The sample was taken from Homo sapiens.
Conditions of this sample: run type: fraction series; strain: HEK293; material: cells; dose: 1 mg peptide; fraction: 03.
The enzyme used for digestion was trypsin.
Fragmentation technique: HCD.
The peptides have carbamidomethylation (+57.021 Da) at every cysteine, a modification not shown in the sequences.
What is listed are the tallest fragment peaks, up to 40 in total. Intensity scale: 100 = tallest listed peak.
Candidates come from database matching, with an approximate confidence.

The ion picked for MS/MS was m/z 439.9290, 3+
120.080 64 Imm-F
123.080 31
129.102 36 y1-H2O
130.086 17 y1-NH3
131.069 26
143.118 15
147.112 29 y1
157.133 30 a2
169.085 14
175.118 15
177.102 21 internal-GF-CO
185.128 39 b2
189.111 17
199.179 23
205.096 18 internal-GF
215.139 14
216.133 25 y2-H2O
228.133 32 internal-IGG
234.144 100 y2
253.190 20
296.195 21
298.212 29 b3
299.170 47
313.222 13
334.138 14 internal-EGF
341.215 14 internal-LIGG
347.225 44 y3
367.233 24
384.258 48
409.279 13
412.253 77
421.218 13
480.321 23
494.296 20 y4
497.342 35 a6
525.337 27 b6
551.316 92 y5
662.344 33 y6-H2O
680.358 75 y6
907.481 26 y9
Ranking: {"LALIGGLEGFLSK": 0.99}
Chemical formula: C62H104N14O17
Backbone bonds with an ion: 10 of 12
Protein: Pentatricopeptide repeat-containing protein 1, mitochondrial (PTCD1, O75127)
Species: Homo sapiens
Observed mass: 1316.765 Da